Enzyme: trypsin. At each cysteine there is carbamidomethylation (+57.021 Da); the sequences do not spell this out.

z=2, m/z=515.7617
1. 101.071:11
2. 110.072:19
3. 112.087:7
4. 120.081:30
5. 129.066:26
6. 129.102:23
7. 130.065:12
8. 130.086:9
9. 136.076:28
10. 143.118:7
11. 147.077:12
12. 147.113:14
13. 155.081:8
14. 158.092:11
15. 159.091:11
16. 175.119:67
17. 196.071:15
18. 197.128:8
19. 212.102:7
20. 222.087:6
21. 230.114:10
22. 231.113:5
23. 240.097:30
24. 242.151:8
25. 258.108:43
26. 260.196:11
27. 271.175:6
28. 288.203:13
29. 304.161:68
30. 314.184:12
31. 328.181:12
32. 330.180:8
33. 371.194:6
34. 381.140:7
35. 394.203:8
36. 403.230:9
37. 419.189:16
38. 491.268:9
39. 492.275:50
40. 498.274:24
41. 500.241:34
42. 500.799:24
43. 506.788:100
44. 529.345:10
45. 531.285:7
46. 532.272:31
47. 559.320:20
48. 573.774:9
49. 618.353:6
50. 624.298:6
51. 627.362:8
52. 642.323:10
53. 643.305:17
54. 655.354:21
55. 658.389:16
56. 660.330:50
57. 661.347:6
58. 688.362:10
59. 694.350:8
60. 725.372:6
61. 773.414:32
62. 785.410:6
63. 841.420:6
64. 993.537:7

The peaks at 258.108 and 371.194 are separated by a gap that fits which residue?
Here the gap is 113.086, a match for leucine or isoleucine (L/I) with its residue mass of 113.084.

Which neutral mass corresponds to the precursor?
Mass (neutral) 1029.509 Da, computed as (m/z − 1.00728) × 2.

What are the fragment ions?
- 175.119: y(1)
- 288.203: y(2)
- 532.272: y(4)
- 660.330: y(5)
- 773.414: y(6)
- 258.108: b(2)
- 371.194: b(3)
- 158.092: y(1)-NH3
- 271.175: y(2)-NH3
- 642.323: y(5)-H2O
- 643.305: y(5)-NH3
- 240.097: b(2)-H2O
- 101.071: a(1)
- 230.114: a(2)
- 112.087: immonium R-NH3

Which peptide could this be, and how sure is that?
QELQDELR (99%)

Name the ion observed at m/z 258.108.
m/z 258.108 = b(2); the first 2 residues (QE), charge 1+.

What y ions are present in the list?
y1, y2, y4, y5 and y6.